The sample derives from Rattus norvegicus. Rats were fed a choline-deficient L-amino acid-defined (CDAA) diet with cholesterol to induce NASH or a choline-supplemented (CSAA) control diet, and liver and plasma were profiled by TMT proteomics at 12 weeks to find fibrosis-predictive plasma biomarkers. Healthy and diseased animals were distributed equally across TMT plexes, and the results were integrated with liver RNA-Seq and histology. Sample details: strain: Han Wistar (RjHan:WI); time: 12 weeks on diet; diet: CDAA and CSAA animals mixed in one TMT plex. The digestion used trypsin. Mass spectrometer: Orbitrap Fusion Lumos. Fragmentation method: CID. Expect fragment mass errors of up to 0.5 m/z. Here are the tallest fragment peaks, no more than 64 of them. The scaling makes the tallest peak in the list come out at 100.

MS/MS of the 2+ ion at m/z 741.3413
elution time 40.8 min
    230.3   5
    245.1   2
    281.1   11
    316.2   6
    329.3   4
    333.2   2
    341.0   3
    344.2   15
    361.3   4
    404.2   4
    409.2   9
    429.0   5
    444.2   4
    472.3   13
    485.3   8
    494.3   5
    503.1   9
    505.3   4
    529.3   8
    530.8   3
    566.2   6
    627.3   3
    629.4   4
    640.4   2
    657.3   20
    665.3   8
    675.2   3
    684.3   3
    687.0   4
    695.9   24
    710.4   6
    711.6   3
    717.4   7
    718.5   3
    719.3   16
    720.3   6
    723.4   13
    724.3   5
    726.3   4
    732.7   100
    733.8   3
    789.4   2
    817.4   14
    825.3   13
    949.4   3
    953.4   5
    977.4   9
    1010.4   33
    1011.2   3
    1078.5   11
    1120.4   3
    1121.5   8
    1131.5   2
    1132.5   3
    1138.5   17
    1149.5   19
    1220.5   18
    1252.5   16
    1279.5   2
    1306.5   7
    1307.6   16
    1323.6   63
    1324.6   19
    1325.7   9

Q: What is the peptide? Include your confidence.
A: (tmt)-NQGQC(cam)C(cam)TAASR - very high, 99%

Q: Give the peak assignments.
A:
y3: 333.2
y4: 404.2
y5: 505.3
y6: 665.3
y7: 825.3
y8: 953.4
y9: 1010.4
y10: 1138.5
b1: 344.2
b2: 472.3
b3: 529.3
b4: 657.3
b5: 817.4
b6: 977.4
b7: 1078.5
b8: 1149.5
b9: 1220.5
b10: 1307.6
y2-NH3: 245.1
y10-H2O: 1120.4
b4-NH3: 640.4
b8-H2O: 1131.5
b8-NH3: 1132.5
a2: 444.2
a4: 629.4
a5: 789.4
a6: 949.4
a10: 1279.5
precursor-H2O++: 732.7

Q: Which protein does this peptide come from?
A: Retinaldehyde dehydrogenase 3 (Aldh1a3, Q8K4D8), residues 309 to 319.

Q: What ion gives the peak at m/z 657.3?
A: What appears at m/z 657.3 is b4, namely the first 4 residues (NQGQ), charge 1+.